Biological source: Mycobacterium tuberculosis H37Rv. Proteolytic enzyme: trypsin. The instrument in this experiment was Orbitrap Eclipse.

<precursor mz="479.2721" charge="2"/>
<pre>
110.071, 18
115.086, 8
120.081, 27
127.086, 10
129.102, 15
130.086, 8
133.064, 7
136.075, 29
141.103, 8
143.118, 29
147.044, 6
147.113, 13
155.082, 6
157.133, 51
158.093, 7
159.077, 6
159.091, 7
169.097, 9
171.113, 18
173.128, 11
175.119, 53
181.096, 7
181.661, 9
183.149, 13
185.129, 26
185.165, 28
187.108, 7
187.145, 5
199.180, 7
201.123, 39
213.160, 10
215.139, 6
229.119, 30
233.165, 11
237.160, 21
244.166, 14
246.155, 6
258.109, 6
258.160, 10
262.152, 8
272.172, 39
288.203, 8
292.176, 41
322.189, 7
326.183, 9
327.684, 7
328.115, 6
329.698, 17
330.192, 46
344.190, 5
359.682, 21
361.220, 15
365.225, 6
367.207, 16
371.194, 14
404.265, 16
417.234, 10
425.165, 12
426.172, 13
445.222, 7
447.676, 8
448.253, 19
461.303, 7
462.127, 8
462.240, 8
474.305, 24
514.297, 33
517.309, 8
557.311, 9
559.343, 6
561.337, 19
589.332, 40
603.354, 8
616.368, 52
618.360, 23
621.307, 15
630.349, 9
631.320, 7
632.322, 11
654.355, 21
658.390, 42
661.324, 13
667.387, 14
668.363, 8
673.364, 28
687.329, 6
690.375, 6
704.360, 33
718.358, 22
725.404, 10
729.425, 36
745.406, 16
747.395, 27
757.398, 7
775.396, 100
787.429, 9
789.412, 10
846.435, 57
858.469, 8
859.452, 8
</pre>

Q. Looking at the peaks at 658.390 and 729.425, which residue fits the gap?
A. Peak-to-peak difference 71.035; matches alanine (A), residue mass 71.037.

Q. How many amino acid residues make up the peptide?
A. Length: 9 residues.

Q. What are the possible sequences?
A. VEAPLSSVR (firm)

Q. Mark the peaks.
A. 175.12 y1 | 658.39 y6 | 201.12 a2 | 729.43 y7 | 229.12 b2 | 448.25 y4 | 561.34 y5 | 329.70 y6(2+) | 361.22 y3 | 858.47 y8 | 158.09 y1-NH3 | 344.19 y3-NH3
Further peaks fit a co-eluting peptide: LAADDLVSR (2+), giving 185.13 b2 | 262.15 y2 | 371.19 b4 | 474.31 y4 | 589.33 y5 | 704.36 y6 | 775.40 y7 | 846.44 y8